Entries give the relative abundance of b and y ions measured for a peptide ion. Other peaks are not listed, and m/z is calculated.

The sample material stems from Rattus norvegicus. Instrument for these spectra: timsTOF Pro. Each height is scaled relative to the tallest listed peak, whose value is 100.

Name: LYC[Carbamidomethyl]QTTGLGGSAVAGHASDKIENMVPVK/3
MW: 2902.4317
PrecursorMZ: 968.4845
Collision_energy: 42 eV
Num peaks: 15
343.234 100 y3
437.185 73 b3
565.244 86 b4
666.292 57 b5
767.339 89 b6
816.428 83 y7
824.361 55 b7
926.983 71 y18(2+)
937.445 58 b8
984.004 99 y20(2+)
1040.546 68 y21(2+)
1057.607 35 y9
1119.581 64 y23(2+)
1170.105 57 y24(2+)
1314.149 51 y26(2+)

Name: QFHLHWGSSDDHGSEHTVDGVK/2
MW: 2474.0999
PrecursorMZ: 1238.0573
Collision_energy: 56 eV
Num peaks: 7
413.193 60 b3
418.230 48 y4
618.346 26 y6
663.336 37 b5
755.405 62 y7
1028.501 58 y10
1165.560 100 y11

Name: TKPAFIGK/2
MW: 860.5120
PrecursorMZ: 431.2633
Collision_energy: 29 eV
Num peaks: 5
317.218 61 y3
327.203 64 b3
464.287 50 y4
535.324 21 y5
632.377 100 y6

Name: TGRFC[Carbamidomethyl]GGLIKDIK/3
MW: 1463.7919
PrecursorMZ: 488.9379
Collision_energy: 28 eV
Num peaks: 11
260.197 25 y2
308.705 46 y5(2+)
503.319 41 y4
603.308 100 b11(2+)
616.403 27 y5
622.277 41 b5
679.298 48 b6
736.320 54 b7
843.530 27 y8
849.404 57 b8
962.488 12 b9

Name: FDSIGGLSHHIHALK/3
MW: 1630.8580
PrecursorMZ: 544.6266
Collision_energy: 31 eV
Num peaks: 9
331.234 100 y3
350.135 36 b3
585.331 85 y11(2+)
641.873 74 y12(2+)
685.389 70 y13(2+)
718.436 12 y6
742.902 74 y14(2+)
855.495 44 y7
1055.611 33 y9

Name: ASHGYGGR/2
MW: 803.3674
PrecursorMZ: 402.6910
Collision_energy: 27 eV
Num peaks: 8
289.162 18 y3
296.135 23 b3
353.157 25 b4
452.225 22 y4
509.247 100 y5
630.263 6 b7
646.306 31 y6
733.338 13 y7

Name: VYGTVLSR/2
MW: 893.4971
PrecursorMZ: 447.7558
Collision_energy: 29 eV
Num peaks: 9
262.151 21 y2
263.139 46 b2
320.160 18 b3
375.235 27 y3
474.303 18 y4
575.351 36 y5
632.373 100 y6
633.361 19 b6
795.436 58 y7

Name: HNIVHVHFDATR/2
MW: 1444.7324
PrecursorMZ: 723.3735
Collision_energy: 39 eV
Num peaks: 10
252.109 97 b2
365.193 100 b3
464.262 42 b4
609.299 69 y5
746.358 77 y6
845.426 78 y7
982.485 71 y8
984.516 86 b8
1081.554 78 y9
1099.543 59 b9